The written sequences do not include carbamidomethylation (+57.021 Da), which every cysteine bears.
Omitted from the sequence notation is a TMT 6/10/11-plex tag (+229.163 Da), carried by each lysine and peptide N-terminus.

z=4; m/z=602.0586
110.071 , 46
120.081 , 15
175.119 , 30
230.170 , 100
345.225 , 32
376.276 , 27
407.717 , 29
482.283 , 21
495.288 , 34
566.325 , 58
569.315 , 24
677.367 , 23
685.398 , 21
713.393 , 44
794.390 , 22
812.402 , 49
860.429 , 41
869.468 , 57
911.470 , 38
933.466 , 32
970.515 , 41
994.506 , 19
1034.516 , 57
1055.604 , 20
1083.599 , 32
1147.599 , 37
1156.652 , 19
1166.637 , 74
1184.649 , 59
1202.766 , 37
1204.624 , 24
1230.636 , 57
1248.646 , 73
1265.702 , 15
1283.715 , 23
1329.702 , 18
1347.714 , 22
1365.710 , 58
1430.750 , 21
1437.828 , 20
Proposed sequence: M[Oxidation]RPSTDTITVM[Oxidation]VENSHGLR
Posterior probability: 0.98
Next best: -
Formula: C96[13C]4H170N29[15N]O34S2
Mass error: +0.5 ppm
Share of listed intensity explained: 62%
Bonds covered: 12 of 18
Observed mass: 2404.205 Da
Assignments: immonium H at 110.071, y1 at 175.119, whole tag at 230.170, y3 at 345.225, y4 at 482.283, y5 at 569.315, y14^2 at 794.390, y7 at 812.402, b6-CH4SO at 869.468, y8 at 911.470, b6 at 933.466, b7-CH4SO at 970.515, y9-CH4SO at 994.506, b7 at 1034.516, b8-CH4SO at 1083.599, b8 at 1147.599, b9-CH4SO at 1184.649, b9-H2O at 1230.636, b9 at 1248.646, b10-CH4SO at 1283.715, b10-H2O at 1329.702, b10 at 1347.714, b11-CH4SO at 1430.750

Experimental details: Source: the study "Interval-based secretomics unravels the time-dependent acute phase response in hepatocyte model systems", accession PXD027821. Species: Homo sapiens. Sample details: material: secretome (cell culture supernatant). Digestion was done with trypsin. Measurements were performed with Q Exactive as the instrument.